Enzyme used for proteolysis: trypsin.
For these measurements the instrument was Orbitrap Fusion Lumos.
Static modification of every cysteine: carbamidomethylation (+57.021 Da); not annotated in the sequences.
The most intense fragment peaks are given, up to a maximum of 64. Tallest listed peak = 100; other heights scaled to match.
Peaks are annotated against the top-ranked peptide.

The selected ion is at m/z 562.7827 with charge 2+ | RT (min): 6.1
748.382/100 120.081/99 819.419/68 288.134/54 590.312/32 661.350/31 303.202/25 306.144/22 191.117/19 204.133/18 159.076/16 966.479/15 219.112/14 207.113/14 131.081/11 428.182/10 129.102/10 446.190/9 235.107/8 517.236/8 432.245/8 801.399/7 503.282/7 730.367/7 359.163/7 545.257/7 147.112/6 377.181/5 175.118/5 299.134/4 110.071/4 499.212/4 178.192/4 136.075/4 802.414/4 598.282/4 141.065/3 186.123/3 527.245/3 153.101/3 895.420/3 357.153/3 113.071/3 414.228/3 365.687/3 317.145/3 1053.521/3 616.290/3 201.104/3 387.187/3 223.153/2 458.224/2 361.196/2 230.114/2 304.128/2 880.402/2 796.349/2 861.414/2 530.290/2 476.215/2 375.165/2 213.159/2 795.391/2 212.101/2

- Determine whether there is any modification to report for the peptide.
  None.

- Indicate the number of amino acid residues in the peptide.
  Length: 12 residues.

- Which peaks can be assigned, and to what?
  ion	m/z
y1 +K	147.112
y2 +G	204.133
y3 +V	303.202
y4 +E	432.245
y5 +A	503.282
y6 +S	590.312
y7 +A	661.350
y8 +S	748.382
y9 +A	819.419
y10 +F	966.479
y11 +S	1053.521
b2 +AS	159.076
b3 +F	306.144
b4 +A	377.181
y1-H2O	129.102
y2-H2O	186.123
y8-H2O	730.367
y8-H2O++	365.687
b2-H2O	141.065
b3-H2O	288.134
b6-H2O	517.236
a2	131.081
internal FA-CO	191.117
internal SF-CO	207.113
internal ASA-H2O	212.101
internal FA	219.112
internal ASA	230.114
internal SF	235.107
internal ASAS	317.145
internal SAEV	387.187
imm. F	120.081

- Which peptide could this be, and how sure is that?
  ASFASASAEVGK 0.99

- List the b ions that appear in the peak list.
  b2, b3 and b4.

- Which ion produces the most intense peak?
  mz=748.382; ion=y8; description=the last 8 residues (SASAEVGK), charge 1+

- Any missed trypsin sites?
  No.